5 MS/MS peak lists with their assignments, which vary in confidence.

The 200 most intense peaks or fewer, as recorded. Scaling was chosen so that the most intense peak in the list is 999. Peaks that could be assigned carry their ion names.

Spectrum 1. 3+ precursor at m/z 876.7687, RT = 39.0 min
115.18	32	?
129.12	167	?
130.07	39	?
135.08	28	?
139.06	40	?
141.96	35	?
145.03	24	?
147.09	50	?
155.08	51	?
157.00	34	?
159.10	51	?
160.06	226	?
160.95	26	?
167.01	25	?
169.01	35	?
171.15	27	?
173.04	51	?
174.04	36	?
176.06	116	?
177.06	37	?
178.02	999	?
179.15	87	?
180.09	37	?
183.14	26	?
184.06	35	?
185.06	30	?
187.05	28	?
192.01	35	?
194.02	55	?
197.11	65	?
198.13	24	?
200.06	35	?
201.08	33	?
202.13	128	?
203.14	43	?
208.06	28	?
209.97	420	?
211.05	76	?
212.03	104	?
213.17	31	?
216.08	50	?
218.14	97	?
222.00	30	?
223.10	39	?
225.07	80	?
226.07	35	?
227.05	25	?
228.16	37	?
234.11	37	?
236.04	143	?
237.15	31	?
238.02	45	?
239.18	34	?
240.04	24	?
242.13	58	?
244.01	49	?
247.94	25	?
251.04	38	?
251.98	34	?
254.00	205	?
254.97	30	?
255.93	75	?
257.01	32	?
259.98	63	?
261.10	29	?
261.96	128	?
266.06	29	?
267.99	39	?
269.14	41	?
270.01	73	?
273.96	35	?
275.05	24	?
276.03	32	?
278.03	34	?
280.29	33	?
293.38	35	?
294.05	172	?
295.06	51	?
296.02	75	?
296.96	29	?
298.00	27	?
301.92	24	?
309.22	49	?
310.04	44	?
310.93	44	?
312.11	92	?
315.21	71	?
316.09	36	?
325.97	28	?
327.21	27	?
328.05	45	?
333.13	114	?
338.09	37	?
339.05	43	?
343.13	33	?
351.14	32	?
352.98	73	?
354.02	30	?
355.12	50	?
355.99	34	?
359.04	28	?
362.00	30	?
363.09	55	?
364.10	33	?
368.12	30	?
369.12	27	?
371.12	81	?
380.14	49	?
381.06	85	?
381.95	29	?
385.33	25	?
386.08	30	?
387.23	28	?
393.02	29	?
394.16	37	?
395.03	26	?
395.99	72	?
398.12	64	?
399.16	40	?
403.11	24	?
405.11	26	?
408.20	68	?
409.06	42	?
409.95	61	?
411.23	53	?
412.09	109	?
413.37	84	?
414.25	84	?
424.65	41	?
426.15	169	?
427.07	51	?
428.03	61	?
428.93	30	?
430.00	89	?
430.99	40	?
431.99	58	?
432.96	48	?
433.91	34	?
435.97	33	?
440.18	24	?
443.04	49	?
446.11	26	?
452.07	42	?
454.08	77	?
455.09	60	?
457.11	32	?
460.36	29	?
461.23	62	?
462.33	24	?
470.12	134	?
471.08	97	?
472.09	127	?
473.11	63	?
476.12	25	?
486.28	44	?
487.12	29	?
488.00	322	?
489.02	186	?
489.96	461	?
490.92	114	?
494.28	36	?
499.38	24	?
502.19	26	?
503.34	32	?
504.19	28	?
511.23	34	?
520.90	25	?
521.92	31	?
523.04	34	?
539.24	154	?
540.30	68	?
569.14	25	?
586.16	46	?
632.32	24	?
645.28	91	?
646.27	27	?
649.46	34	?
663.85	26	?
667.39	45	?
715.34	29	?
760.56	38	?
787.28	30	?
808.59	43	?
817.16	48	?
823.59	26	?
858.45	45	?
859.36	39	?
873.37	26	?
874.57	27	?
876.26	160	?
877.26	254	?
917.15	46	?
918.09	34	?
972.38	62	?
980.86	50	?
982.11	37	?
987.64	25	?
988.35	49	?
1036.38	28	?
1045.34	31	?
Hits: unassigned
Measured neutral mass: 2627.284 Da

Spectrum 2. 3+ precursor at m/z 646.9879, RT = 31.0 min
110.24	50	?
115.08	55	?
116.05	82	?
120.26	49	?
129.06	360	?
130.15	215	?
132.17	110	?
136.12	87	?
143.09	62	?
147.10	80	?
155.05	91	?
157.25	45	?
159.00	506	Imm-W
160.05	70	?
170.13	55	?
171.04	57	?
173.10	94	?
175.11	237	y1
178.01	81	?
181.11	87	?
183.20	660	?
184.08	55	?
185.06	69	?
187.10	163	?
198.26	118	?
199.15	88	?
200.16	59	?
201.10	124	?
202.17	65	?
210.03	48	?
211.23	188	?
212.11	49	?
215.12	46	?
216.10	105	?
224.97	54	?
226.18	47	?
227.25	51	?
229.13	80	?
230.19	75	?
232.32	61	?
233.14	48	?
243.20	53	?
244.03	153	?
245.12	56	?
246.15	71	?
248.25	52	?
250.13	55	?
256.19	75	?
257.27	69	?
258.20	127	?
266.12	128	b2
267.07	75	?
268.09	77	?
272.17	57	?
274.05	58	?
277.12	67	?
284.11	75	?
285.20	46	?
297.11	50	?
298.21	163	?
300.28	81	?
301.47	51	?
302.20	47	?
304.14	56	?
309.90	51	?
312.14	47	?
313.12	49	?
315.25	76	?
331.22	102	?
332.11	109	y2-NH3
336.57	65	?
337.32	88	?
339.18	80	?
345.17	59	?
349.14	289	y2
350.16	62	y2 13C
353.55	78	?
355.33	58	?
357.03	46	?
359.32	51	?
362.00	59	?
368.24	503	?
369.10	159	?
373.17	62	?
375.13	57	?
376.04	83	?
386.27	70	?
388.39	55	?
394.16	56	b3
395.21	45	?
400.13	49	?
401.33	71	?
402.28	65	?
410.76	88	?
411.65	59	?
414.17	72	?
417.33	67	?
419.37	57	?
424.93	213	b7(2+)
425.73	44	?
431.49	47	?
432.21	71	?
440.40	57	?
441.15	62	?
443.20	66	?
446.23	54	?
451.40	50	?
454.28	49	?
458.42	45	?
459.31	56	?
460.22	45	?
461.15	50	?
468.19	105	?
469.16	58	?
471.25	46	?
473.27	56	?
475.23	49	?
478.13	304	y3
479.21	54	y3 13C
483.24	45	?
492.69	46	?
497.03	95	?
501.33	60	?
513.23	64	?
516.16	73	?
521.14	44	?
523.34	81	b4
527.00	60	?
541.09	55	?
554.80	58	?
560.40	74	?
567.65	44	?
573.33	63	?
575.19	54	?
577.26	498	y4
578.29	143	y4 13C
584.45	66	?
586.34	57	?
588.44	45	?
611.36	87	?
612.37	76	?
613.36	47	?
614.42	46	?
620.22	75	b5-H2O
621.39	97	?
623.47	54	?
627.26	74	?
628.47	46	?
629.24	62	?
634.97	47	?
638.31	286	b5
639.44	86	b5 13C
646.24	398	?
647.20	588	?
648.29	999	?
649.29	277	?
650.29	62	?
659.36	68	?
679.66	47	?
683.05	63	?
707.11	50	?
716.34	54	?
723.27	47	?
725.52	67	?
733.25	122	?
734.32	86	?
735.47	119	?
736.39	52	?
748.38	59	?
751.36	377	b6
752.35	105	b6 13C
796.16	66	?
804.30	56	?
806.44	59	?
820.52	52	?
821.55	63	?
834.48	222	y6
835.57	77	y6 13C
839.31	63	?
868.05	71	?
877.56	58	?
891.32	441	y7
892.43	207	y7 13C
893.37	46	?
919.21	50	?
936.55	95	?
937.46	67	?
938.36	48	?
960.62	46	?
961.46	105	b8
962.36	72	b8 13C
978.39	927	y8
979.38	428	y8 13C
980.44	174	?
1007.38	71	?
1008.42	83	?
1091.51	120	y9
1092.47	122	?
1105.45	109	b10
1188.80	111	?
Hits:
1. HKQEDIPISGWAVEC(pam)R - 70%
Measured neutral mass: 1937.942 Da

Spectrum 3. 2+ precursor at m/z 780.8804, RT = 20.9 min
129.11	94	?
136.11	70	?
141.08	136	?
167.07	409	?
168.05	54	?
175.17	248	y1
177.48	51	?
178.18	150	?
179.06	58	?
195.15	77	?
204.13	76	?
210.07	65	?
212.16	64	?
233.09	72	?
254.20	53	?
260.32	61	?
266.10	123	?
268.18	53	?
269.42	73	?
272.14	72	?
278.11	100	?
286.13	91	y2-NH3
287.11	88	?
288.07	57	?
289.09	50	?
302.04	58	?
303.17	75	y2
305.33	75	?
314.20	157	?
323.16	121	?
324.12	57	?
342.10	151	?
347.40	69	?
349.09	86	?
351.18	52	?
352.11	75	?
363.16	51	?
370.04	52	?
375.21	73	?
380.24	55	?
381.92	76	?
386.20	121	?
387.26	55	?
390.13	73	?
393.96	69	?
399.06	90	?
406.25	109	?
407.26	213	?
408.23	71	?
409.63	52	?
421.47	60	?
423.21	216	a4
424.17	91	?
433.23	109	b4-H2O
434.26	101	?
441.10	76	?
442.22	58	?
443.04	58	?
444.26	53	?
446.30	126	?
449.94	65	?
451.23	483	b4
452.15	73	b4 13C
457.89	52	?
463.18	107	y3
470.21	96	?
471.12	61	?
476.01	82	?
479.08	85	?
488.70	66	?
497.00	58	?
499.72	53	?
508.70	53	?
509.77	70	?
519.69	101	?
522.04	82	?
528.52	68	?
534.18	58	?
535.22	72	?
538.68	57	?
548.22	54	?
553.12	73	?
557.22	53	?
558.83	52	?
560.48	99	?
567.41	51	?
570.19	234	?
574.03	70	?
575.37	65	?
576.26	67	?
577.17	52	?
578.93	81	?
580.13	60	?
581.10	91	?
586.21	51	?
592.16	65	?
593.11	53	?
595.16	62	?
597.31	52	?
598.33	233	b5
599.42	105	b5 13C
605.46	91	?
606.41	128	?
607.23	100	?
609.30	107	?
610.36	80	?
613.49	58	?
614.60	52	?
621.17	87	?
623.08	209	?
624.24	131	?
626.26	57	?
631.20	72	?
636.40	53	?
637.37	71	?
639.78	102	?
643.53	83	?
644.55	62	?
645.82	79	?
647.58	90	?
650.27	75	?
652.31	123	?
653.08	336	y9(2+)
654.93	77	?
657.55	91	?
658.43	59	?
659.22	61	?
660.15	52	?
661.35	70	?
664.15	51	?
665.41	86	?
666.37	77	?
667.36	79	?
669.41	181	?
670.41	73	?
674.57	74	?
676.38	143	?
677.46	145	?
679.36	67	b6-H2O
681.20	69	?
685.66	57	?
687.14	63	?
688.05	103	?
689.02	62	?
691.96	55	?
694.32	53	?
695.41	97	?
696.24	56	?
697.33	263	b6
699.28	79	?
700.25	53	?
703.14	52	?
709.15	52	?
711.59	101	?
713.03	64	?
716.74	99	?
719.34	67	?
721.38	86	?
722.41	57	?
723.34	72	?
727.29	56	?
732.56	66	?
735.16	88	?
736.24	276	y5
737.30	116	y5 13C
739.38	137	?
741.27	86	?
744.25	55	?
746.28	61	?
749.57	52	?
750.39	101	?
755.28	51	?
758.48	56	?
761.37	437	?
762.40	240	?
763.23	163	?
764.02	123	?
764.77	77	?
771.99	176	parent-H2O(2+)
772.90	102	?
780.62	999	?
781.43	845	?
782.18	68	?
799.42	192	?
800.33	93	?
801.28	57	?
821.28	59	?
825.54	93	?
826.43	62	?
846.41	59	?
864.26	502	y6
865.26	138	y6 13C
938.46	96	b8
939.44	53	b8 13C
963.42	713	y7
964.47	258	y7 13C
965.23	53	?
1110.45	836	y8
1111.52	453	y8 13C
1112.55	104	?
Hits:
1. KGAH(cam)FVQLC(cam)C(cam)QR - 50%
2. (cam)-KGAHFVQLC(cam)C(cam)QR - 5%
The peaks do not settle the modification site.
Measured neutral mass: 1559.746 Da

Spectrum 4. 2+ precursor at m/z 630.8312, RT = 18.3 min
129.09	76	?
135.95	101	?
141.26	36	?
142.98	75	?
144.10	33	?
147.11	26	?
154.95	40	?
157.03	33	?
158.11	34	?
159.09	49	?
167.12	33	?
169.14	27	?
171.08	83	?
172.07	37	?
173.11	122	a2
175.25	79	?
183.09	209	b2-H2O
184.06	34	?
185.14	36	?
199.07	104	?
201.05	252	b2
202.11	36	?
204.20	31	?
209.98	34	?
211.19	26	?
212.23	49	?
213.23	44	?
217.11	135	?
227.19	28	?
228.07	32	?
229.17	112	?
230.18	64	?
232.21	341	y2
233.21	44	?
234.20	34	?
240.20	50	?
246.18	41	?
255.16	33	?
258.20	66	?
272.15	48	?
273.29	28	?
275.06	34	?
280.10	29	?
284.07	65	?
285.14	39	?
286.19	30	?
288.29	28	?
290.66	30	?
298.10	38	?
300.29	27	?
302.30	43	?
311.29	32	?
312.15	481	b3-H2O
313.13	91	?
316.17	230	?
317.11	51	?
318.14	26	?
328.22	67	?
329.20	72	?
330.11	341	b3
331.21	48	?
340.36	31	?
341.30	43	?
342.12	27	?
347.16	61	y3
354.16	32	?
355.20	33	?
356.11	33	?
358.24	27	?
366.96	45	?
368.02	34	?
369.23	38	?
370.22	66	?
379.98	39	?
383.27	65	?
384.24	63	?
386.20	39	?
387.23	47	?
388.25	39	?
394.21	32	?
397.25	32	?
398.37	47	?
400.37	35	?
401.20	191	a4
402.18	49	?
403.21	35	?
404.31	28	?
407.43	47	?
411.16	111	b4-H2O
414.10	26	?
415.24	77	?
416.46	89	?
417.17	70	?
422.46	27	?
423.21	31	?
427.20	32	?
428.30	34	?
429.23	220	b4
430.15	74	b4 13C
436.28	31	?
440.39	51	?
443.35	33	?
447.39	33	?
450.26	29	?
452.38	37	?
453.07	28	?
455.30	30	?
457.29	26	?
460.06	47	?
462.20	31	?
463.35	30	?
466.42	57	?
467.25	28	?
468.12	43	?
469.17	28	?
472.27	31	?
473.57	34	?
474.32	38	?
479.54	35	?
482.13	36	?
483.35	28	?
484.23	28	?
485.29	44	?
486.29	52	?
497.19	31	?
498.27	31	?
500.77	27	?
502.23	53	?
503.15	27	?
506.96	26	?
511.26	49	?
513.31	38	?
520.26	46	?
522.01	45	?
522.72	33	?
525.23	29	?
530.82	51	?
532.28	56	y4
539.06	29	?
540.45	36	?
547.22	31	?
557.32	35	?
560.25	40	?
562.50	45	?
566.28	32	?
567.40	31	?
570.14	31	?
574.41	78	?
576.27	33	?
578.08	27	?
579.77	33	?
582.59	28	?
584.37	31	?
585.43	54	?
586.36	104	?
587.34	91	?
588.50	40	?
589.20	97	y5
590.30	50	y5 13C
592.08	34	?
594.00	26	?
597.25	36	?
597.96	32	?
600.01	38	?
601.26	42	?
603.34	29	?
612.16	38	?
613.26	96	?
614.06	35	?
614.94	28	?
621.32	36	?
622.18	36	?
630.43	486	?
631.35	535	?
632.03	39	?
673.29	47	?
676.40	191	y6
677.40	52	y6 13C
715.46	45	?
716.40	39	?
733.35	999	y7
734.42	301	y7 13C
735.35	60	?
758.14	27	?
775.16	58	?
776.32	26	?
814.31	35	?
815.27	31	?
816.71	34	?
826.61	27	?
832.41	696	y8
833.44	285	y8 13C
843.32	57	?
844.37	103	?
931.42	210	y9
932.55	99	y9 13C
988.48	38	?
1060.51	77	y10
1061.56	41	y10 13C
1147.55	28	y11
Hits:
1. LSEVVGSGK(cam)DGR - 65%
2. LSEVVGSGKD(cam)GR - 5%
The peaks do not settle the modification site.
Measured neutral mass: 1259.648 Da

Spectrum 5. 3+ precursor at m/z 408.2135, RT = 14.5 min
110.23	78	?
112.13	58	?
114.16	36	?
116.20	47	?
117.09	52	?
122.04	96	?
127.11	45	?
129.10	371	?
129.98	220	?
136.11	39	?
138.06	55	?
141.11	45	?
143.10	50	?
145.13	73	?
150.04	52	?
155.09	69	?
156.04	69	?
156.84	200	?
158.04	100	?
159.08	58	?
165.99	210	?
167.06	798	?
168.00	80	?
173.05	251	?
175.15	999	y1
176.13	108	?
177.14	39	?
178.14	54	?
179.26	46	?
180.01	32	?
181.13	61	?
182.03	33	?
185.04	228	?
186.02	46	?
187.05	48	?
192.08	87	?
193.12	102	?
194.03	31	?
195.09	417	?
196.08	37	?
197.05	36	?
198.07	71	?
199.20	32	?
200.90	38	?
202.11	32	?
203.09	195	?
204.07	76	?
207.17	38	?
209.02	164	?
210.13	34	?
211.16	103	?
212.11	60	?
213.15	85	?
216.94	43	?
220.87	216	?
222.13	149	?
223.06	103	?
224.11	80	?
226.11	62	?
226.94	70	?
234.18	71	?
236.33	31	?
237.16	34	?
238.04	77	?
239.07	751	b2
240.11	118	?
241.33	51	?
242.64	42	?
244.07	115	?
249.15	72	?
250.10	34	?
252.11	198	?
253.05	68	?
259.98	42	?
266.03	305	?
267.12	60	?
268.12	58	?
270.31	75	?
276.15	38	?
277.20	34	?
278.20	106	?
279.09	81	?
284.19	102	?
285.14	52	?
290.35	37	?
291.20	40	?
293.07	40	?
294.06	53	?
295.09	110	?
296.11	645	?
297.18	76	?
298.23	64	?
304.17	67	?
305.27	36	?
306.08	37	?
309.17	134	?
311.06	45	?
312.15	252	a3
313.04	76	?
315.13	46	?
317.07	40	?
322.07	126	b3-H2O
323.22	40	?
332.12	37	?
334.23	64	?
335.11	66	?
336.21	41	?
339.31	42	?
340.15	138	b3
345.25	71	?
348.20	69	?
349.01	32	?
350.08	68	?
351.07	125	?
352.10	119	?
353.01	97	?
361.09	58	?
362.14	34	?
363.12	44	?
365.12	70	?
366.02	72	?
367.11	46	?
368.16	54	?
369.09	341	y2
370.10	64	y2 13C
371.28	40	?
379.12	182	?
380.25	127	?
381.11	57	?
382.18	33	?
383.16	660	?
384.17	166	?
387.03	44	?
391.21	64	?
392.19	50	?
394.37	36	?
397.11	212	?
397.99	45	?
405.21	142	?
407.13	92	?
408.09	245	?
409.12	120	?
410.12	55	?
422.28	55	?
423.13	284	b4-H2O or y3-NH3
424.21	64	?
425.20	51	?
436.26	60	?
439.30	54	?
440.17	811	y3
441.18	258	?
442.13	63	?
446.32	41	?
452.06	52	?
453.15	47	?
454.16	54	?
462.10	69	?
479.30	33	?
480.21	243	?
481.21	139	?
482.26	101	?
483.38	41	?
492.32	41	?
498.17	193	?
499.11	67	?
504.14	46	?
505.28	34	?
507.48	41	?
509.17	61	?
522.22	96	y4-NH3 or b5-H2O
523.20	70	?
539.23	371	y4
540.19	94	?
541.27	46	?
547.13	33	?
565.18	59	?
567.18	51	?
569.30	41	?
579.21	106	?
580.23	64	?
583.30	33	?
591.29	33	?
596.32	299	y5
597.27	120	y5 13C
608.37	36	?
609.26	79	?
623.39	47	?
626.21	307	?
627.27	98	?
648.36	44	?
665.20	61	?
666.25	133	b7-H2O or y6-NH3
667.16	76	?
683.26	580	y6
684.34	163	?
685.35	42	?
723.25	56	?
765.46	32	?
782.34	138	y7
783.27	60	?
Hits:
1. THTTVSGVAH(cam)R - 50%
2. TH(cam)TTVSGVAHR - 10%
The peaks do not settle the modification site.
Measured neutral mass: 1221.619 Da

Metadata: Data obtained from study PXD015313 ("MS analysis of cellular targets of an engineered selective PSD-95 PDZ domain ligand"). Source organism: Rattus norvegicus. The sample: strain: Sprague-Dawley; material: brain lysate pull-down; extract: streptavidin pull-down, in-gel tryptic digest. For digestion, trypsin was used. MS instrument: Orbitrap Fusion Lumos | fragmentation: HCD. Expect fragment mass errors of up to 0.5 m/z.